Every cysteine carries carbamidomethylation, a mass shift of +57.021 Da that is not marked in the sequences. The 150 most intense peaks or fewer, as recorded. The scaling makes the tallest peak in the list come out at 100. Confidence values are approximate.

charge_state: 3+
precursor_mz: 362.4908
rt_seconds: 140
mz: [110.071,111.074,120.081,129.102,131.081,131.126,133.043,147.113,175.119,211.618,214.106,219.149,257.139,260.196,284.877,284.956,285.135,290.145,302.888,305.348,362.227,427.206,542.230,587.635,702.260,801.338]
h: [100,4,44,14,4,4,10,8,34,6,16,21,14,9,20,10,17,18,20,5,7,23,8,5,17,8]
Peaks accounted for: 110.071 [H immonium] | 120.081 [F immonium] | 175.119 [y1] | 427.206 [y3] | 290.145 [y2] | 702.260 [y5] | 285.135 [b2] | 214.106 [y3++] | 257.139 [a2] | 133.043 [C(cam) immonium] | 801.338 [y6] | 542.230 [y4] | 111.074 [H immonium iso1]
Peptide matches:
- HFVCDHDR | high
Modified residues: only the fixed ones | Share of listed intensity explained: 70% | Cleavages seen: 6 of 7 | Measured neutral mass: 1084.451 Da | Residues whose order the peaks leave open: H1-F2

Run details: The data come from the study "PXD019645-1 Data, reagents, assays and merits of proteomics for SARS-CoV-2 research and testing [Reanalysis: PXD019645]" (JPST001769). Proteins were digested with trypsin. Acquired on Orbitrap Fusion Lumos.